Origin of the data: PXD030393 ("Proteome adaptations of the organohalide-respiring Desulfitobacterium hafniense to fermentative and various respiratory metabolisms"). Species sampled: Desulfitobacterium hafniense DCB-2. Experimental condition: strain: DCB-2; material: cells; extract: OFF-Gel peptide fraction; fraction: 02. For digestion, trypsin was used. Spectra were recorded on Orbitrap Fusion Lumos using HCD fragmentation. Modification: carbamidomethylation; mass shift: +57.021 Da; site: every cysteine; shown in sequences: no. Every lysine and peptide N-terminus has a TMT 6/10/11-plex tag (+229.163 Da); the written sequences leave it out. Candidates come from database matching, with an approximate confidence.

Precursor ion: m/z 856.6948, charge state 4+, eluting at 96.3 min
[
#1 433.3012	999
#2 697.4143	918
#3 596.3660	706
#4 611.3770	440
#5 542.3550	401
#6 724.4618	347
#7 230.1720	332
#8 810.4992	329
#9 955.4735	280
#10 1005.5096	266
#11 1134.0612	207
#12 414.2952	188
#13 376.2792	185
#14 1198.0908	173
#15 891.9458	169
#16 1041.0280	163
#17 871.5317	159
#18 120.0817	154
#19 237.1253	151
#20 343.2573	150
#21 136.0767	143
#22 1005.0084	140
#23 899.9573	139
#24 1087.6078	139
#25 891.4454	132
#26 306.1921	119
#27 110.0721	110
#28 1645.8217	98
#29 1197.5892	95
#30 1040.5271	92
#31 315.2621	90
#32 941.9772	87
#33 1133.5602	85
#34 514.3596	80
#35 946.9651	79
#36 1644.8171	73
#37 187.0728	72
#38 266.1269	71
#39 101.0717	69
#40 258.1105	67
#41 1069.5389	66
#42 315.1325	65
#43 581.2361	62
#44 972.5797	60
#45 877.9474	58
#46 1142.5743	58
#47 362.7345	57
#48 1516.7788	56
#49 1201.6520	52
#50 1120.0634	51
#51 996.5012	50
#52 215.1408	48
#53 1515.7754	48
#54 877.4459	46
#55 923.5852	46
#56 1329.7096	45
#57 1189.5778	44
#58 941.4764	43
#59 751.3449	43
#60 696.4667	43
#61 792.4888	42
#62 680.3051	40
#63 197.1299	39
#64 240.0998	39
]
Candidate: IAQCLFTDNQGEEH(ox)QVAGEQIITYGK, less likely, 30%
Measured neutral mass: 3422.750 Da
Ion assignments: 433.3012 [y2], 697.4143 [y4], 596.3660 [y3], 542.3550 [b3], 230.1720 [cleaved tag], 810.4992 [y5], 414.2952 [b2], 376.2792 [y1], 120.0817 [immonium F], 343.2573 [b1], 136.0767 [immonium Y], 110.0721 [immonium H], 315.2621 [a1], 514.3596 [a3], 187.0728 [internal GE], 101.0717 [immonium Q], 258.1105 [internal EQ], 315.1325 [internal QGE], 215.1408 [internal IT], 923.5852 [y6], 792.4888 [y5-H2O], 197.1299 [internal IT-H2O], 240.0998 [internal EQ-H2O]